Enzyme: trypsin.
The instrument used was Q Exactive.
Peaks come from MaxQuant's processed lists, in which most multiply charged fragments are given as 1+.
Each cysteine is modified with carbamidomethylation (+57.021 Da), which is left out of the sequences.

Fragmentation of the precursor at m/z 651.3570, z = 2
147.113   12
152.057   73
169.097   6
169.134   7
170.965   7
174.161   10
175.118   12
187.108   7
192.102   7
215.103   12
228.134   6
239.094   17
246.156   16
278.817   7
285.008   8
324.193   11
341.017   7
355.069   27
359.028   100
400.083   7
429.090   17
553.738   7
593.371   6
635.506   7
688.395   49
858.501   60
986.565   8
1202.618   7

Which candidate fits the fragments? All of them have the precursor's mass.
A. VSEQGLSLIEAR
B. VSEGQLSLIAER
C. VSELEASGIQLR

VSEQGLSLIEAR, candidate A. How many b and y ions does each candidate match? 7 for A, 5 for B and 4 for C.

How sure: firm
Ion assignments:
858.501,y8
688.395,y6
246.156,y2
175.118,y1
986.565,y9
187.108,b2
1202.618,y11
169.097,b2-H2O